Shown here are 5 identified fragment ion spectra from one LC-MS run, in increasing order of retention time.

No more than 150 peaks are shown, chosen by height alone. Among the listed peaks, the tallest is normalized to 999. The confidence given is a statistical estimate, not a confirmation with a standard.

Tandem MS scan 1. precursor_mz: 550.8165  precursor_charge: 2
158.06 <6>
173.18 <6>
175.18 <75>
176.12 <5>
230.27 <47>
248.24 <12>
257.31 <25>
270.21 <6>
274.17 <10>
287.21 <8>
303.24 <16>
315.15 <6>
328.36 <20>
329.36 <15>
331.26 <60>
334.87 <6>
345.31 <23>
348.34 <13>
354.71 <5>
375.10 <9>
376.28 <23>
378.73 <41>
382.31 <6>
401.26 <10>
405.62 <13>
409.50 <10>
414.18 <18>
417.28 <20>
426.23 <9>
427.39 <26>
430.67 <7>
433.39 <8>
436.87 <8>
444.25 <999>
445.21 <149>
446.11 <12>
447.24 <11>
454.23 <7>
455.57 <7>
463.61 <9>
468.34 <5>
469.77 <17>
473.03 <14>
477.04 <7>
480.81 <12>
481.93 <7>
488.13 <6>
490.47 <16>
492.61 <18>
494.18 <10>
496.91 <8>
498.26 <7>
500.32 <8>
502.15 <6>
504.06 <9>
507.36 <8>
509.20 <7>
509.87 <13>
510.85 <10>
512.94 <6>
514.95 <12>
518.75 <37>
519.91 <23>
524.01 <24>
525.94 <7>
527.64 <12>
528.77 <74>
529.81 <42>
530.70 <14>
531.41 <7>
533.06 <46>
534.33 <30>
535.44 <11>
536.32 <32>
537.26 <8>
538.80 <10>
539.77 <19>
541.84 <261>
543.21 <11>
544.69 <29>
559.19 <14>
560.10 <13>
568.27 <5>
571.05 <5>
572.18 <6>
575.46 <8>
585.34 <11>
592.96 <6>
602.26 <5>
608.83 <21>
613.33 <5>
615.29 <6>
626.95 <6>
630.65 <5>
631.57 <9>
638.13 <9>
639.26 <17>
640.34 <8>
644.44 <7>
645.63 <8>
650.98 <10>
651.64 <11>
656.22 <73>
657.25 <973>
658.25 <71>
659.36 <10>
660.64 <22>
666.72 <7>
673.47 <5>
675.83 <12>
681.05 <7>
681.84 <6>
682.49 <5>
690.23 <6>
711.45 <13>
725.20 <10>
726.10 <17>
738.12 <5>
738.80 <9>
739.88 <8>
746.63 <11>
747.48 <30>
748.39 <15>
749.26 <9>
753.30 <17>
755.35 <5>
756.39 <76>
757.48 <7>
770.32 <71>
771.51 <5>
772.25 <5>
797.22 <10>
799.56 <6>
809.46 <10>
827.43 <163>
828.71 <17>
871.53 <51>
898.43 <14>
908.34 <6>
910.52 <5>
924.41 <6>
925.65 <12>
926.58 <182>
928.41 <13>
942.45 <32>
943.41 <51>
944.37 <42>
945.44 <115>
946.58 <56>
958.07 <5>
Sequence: (tmt)-TNPDVAVR, 0.99
Modified residues: a TMT 6/10/11-plex tag on the N-terminus
Protein's organism: Paratrimastix pyriformis
Measured neutral mass: 1099.618 Da
Ions assigned: {"175.18": "y1+", "331.26": "b1+", "345.31": "y3+", "417.28": "a2+", "444.25": "y4+", "541.84": "parent-H2O++", "656.22": "y6+", "657.25": "b4+", "658.25": "b4+ isotope", "756.39": "b5+", "757.48": "b5+ isotope", "770.32": "y7+", "771.51": "y7+ isotope", "827.43": "b6+", "926.58": "b7+"}

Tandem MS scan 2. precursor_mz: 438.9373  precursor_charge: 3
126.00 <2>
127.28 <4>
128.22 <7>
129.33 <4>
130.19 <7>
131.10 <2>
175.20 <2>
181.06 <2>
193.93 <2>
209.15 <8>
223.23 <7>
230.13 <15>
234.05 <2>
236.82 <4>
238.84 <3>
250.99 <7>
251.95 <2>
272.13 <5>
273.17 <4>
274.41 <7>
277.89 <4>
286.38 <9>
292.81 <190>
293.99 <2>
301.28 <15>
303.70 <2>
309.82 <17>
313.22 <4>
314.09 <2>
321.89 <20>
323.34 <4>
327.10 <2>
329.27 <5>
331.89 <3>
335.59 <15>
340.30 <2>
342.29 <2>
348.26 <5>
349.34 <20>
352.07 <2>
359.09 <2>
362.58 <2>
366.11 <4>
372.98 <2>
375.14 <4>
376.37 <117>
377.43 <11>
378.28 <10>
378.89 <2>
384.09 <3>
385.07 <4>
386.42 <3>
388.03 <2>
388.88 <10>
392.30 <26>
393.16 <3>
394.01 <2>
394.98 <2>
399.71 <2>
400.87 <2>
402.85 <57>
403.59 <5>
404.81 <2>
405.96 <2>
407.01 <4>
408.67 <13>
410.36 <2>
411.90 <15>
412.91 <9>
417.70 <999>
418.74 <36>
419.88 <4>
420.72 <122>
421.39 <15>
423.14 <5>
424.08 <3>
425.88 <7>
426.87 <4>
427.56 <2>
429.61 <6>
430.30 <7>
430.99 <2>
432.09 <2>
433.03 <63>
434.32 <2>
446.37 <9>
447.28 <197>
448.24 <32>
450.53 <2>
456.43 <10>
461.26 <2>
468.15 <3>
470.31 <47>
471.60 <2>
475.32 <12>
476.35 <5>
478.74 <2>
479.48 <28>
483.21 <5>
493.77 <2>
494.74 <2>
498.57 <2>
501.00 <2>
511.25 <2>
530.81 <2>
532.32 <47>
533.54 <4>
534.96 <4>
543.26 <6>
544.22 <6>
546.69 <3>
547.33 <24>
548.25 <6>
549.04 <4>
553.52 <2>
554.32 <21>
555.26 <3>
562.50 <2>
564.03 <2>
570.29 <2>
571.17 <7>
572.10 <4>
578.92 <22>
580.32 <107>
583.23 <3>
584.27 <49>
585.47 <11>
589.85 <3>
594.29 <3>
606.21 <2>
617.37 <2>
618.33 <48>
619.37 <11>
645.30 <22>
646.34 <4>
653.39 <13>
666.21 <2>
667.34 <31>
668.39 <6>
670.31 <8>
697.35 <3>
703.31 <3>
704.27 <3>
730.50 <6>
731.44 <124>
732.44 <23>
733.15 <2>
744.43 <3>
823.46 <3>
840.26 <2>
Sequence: (tmt)-VM(ox)AALHAK(tmt), 0.99
Modified residues: a TMT 6/10/11-plex tag on the N-terminus, oxidation on M2 and a TMT 6/10/11-plex tag on K8
Protein's organism: Paratrimastix pyriformis
Measured neutral mass: 1313.790 Da
Ions assigned: {"292.81": "y3++", "349.34": "y4++", "376.37": "y1+ or y5-NH3++", "420.72": "y6++", "433.03": "parent-H2O+++", "447.28": "y2+", "470.31": "b7++", "547.33": "b3+", "548.25": "b3+ isotope", "584.27": "y3+", "618.33": "b4+", "619.37": "b4+ isotope", "731.44": "b5+", "732.44": "b5+ isotope"}

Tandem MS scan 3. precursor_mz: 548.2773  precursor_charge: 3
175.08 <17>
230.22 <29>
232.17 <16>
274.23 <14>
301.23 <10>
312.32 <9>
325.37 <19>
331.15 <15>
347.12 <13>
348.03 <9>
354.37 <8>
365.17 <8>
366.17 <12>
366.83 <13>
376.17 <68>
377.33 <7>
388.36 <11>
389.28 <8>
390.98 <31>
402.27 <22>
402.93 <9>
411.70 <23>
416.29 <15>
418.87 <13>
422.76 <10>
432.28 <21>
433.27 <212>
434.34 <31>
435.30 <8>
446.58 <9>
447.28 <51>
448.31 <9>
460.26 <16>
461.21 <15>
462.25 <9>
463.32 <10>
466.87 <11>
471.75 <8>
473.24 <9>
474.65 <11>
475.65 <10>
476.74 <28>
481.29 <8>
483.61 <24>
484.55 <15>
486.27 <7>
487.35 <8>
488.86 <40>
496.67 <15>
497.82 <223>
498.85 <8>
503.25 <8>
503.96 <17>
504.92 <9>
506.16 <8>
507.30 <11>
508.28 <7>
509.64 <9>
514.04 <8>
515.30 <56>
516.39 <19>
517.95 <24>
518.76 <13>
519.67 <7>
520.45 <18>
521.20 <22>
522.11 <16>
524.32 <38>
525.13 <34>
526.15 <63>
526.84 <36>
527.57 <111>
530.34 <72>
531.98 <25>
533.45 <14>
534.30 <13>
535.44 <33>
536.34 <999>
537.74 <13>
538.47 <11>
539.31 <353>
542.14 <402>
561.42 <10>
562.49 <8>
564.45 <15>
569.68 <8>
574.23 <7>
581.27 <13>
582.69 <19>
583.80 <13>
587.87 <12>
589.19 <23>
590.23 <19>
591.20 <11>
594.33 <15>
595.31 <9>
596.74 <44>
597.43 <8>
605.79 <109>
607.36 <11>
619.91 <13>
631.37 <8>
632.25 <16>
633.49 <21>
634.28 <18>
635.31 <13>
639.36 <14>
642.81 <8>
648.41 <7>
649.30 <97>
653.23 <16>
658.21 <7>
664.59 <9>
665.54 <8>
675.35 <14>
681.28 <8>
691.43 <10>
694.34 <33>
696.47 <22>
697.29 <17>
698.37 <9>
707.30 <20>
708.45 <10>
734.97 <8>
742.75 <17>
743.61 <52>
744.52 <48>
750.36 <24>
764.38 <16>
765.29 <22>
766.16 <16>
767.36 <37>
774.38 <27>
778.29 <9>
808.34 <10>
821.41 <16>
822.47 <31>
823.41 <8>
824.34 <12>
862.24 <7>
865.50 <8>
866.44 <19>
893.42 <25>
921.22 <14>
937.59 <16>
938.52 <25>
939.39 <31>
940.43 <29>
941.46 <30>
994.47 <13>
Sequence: (tmt)-DAVC(cam)M(ox)ATTDGK(tmt), 0.99
Modified residues: a TMT 6/10/11-plex tag on the N-terminus, carbamidomethylation on C4, oxidation on M5 and a TMT 6/10/11-plex tag on K11
Protein's organism: Paratrimastix pyriformis
Measured neutral mass: 1641.810 Da
Ions assigned: {"433.27": "y2+", "434.34": "y2+ isotope", "447.28": "b6++", "497.82": "b7++", "515.30": "b3+", "516.39": "b3+ isotope", "530.34": "y3-H2O+", "539.31": "b8-H2O++", "542.14": "parent-H2O+++", "596.74": "b9-H2O++", "649.30": "y4+", "750.36": "y5+", "822.47": "b5+", "823.41": "b5+ isotope", "893.42": "b6+"}

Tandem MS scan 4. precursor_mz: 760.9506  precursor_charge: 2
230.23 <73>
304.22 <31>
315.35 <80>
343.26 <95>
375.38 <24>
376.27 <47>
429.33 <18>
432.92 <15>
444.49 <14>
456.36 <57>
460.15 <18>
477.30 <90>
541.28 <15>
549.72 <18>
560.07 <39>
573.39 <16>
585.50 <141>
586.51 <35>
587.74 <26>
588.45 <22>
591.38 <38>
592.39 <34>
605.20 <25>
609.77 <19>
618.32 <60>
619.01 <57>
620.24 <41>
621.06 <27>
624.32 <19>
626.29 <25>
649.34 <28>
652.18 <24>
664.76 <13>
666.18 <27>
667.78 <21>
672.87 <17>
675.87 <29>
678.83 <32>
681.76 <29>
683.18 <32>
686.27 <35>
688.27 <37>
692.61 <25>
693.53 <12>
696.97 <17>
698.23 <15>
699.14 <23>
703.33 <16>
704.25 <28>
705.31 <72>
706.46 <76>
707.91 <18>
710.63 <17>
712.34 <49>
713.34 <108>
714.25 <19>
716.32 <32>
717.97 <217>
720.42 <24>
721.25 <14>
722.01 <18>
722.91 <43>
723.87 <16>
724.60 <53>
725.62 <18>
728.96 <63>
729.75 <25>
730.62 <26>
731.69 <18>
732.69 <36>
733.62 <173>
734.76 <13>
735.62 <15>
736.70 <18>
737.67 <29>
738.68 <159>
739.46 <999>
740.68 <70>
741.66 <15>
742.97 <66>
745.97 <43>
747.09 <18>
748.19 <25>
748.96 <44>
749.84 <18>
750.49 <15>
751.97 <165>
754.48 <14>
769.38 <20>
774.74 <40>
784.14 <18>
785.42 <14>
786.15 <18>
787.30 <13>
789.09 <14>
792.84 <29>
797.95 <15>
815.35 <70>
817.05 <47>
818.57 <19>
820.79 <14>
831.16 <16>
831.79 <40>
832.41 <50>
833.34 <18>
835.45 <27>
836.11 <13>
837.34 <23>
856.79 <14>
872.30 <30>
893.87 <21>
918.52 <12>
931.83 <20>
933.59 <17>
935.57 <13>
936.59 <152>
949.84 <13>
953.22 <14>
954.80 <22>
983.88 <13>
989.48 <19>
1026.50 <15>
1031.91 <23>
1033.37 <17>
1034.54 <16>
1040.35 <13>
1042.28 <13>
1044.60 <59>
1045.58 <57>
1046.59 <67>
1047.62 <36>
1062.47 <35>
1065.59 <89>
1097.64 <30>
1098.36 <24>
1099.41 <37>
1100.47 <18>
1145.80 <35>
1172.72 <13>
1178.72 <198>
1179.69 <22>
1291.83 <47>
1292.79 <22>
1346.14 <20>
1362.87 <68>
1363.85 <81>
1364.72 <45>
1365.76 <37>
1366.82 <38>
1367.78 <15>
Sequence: (tmt)-ILETETQTK(tmt), 0.99
Modified residues: a TMT 6/10/11-plex tag on the N-terminus and a TMT 6/10/11-plex tag on K9
Protein's organism: Paratrimastix pyriformis
Measured neutral mass: 1519.887 Da
Ions assigned: {"315.35": "a1+", "343.26": "b1+", "376.27": "y1+", "456.36": "b2+", "477.30": "y2+", "585.50": "b3+", "586.51": "b3+ isotope", "588.45": "y3-NH3+", "706.46": "y4+", "751.97": "parent-H2O++", "835.45": "y5+", "936.59": "y6+", "1044.60": "b7+", "1065.59": "y7+", "1145.80": "b8+", "1178.72": "y8+", "1179.69": "y8+ isotope"}

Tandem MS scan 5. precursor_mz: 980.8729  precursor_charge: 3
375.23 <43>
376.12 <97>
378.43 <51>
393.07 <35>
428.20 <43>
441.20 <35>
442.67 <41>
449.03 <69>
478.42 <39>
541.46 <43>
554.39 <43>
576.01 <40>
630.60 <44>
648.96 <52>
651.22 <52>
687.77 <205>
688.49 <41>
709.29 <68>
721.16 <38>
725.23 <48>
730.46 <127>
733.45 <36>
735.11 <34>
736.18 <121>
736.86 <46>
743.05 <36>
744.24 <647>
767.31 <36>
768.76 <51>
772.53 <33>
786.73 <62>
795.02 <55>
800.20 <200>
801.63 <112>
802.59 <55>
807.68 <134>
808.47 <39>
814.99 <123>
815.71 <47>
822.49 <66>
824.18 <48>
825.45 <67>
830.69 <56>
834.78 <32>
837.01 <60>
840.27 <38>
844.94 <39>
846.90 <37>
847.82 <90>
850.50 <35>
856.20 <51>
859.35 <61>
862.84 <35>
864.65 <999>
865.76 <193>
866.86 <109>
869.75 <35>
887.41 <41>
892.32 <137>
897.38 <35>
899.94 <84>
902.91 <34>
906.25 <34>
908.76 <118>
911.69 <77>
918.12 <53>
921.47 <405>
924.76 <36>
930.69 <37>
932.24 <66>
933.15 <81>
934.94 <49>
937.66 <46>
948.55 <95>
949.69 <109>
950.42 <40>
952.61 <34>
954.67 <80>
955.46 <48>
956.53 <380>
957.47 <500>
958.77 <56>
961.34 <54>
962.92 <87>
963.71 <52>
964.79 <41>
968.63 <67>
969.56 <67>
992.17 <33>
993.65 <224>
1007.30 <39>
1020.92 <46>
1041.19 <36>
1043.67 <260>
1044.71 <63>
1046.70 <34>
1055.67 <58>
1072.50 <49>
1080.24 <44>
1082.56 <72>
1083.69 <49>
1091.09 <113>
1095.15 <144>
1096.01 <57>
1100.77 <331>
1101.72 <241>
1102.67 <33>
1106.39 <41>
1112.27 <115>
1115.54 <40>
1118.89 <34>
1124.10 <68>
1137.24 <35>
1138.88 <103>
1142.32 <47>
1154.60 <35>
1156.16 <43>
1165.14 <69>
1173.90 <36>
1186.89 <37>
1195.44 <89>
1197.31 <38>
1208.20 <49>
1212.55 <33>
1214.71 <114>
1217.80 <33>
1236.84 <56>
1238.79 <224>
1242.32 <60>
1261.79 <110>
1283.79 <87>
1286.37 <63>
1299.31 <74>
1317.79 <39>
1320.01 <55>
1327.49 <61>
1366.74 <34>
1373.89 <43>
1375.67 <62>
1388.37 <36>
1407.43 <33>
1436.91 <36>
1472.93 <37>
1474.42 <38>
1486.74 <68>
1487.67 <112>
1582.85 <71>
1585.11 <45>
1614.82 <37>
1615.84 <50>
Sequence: (tmt)-FYFISEEDLLQILGSPEPSGIK(tmt), 0.99
Modified residues: a TMT 6/10/11-plex tag on the N-terminus and a TMT 6/10/11-plex tag on K22
Protein's organism: Paratrimastix pyriformis
Measured neutral mass: 2939.597 Da
Ions assigned: {"376.12": "y1+", "730.46": "y5+", "744.24": "b10++", "864.65": "b12++", "921.47": "b13++", "949.69": "b14++", "956.53": "y7+", "962.92": "y16++", "1043.67": "y8+", "1044.71": "y8+ isotope", "1100.77": "y9+", "1101.72": "y9+ isotope", "1486.74": "b10+", "1614.82": "b11+"}

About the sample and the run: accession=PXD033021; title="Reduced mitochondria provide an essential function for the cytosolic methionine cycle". Sample source (organism): Paratrimastix pyriformis. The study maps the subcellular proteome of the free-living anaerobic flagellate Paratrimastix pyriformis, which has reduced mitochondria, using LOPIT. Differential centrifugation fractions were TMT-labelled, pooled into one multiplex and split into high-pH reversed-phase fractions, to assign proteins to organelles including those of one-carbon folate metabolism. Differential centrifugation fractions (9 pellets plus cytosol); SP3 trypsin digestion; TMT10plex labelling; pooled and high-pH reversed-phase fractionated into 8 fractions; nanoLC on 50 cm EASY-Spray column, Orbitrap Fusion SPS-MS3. Proteolytic enzyme: trypsin. Instrument: Orbitrap Fusion, CID. MS2 resolution: low (0.5 m/z tolerance).